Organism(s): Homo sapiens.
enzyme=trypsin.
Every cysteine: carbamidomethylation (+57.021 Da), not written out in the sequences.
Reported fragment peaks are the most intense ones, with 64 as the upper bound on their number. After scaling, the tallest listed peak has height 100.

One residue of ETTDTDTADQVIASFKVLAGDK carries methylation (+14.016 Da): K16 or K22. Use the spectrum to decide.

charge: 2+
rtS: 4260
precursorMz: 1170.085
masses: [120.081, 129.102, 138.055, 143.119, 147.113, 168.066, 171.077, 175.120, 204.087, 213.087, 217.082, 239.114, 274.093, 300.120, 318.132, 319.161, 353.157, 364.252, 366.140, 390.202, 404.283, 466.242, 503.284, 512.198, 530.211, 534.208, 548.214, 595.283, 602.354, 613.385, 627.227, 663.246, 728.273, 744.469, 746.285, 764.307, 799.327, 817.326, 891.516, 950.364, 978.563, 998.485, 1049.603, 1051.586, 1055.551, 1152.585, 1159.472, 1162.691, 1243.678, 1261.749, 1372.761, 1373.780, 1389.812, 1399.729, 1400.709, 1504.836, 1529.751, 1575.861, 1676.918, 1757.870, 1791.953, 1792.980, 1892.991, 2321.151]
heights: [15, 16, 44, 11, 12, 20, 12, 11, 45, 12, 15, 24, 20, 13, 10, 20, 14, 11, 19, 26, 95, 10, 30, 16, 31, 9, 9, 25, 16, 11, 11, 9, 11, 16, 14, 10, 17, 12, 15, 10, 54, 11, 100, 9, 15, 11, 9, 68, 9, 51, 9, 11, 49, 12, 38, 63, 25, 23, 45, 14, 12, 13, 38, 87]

The site is K16, that is, ETTDTDTADQVIASFK(+14.02)VLAGDK. The ion evidence from y(3) at 319.161, y(4) at 390.202 and y(5) at 503.284 matches a modified K16 and not a modification on K22.

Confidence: probable
Peaks accounted for: 1049.603 = y(10); 1162.691 = y(11); 1504.836 = y(14); 978.563 = y(9); 1261.749 = y(12); 1389.812 = y(13); 1676.918 = y(16); 1892.991 = y(18); 530.211 = b(5)-H2O; 503.284 = y(5); 390.202 = y(4); 1575.861 = y(15); 319.161 = y(3); 744.469 = y(7); 129.102 = y(1)-H2O; 602.354 = y(6); 217.082 = internal-TD; 120.081 = imm. F; 891.516 = y(8); 746.285 = b(7)-H2O; 300.120 = internal-TTD-H2O; 1791.953 = y(17); 817.326 = b(8)-H2O; 147.113 = y(1); 213.087 = b(2)-H2O; 764.307 = b(7); 950.364 = b(9); 318.132 = internal-TTD; 1372.761 = y(13)-NH3; 1159.472 = b(11)-H2O; 663.246 = b(6); 548.214 = b(5)